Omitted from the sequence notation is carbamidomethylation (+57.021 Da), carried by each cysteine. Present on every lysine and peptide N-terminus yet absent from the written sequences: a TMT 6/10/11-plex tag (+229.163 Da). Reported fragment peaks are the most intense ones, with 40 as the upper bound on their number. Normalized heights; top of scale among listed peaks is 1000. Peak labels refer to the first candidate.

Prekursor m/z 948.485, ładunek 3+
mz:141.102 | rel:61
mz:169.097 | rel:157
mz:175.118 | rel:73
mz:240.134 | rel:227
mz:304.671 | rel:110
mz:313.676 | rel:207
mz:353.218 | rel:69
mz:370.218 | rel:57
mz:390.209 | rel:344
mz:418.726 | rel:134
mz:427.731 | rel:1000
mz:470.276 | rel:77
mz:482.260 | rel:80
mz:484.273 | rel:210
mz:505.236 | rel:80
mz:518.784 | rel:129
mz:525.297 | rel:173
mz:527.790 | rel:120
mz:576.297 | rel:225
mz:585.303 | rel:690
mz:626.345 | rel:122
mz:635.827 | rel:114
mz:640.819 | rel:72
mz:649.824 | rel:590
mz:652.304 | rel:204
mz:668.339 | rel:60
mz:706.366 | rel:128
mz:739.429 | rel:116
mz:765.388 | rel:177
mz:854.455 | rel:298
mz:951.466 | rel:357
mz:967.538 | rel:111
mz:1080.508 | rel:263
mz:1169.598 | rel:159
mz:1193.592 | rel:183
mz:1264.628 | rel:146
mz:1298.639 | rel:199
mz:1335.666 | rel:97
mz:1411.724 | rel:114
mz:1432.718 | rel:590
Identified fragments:
m/z 427.731: b6^2
m/z 585.303: b9^2
m/z 649.824: b10^2
m/z 1432.718: y12
m/z 951.466: y7
m/z 390.209: y3
m/z 854.455: b6
m/z 1080.508: y8
m/z 240.134: internal PAA
m/z 576.297: b9-18^2
m/z 484.273: b7^2
m/z 313.676: b4^2
m/z 652.304: y5
m/z 1298.639: b10
m/z 1193.592: y9
m/z 765.388: y6
m/z 525.297: b3
m/z 1169.598: b9
m/z 169.097: internal PA
m/z 1264.628: y10
m/z 418.726: b6-18^2
m/z 518.784: b8-18^2
m/z 706.366: b11^2
m/z 626.345: b4
m/z 527.790: b8^2
m/z 739.429: b5
m/z 1411.724: b11
m/z 967.538: b7
m/z 304.671: b4-18^2
m/z 1335.666: y11
m/z 482.260: internal PAALE
m/z 505.236: y4
m/z 175.118: y1
m/z 640.819: b10-18^2
m/z 353.218: internal LPAA
m/z 141.102: internal PA-28
m/z 668.339: y11^2
m/z 370.218: b5^2
Putative peptide: GTHTLDLSDELPAALEWIFDSQR
Confidence: almost certain, 99%
Molecular formula: C124[13C]4H196N31[15N]O41
Monoisotopic mass: 2842.4340 Da
Intensity explained: 98%
Bonds covered: 19 of 22
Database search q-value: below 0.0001
Species: Felis catus
Precursor neutral mass: 2842.433 Da
Order taken from the database: G1-H3, S21-Q22

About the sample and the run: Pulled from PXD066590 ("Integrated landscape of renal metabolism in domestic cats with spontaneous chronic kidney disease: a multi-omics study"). The sample originates from Felis catus. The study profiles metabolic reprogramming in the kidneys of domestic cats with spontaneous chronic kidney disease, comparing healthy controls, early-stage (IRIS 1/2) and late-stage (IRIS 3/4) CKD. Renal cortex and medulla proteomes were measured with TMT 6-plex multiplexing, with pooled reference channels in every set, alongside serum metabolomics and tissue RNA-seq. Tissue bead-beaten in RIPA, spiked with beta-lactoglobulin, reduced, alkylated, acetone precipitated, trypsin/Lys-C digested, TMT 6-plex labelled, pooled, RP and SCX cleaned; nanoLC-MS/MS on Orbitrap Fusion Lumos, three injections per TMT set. Conditions of this sample: material: kidney cortex. The enzyme used for digestion was trypsin. Instrument of acquisition: Orbitrap Fusion Lumos.